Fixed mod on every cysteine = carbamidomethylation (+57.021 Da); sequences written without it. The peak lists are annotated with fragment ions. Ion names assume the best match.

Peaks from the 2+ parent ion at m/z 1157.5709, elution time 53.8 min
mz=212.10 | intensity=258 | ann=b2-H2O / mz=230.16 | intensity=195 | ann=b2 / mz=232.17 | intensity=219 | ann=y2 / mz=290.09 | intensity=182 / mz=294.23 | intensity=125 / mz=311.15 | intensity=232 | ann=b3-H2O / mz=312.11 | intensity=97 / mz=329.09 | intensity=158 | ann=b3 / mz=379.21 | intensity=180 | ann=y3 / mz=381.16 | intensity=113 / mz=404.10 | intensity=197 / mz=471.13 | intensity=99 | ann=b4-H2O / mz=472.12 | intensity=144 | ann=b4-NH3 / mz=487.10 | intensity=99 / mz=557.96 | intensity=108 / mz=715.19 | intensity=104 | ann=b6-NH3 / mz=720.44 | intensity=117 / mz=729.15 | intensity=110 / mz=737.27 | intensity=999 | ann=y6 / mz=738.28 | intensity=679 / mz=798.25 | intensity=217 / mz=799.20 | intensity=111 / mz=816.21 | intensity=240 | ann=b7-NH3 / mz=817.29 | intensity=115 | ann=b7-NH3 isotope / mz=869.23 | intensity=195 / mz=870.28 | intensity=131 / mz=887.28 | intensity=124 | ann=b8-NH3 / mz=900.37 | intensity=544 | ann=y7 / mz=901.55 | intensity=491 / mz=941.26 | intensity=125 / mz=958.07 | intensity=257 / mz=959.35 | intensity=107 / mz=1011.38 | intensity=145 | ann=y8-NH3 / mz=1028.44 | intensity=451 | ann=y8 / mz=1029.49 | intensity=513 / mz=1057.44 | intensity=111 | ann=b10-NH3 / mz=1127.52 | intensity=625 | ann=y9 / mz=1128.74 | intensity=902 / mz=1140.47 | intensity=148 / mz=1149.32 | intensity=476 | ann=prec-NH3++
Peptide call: QTVCENTAAVIVQYPNFFGR (fairly confident)
Theoretical neutral mass: 2313.1212 Da | Share of listed intensity explained: 52% | Backbone bonds with an ion: 8 of 19 | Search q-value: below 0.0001 | Taxon: Bacillus subtilis

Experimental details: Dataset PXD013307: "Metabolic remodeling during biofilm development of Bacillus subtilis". The sample comes from Bacillus subtilis subsp. subtilis NCIB 3610 = ATCC 6051 = DSM 10. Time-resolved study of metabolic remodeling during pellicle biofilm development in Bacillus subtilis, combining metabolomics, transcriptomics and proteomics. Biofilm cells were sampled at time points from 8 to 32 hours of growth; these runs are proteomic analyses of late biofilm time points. Sample details: strain: NCIB 3610; material: pellicle biofilm cells; time: 28 h. The protein sample was treated with trypsin for digestion. Fragmented using HCD. MS2 resolution: low (0.5 m/z tolerance).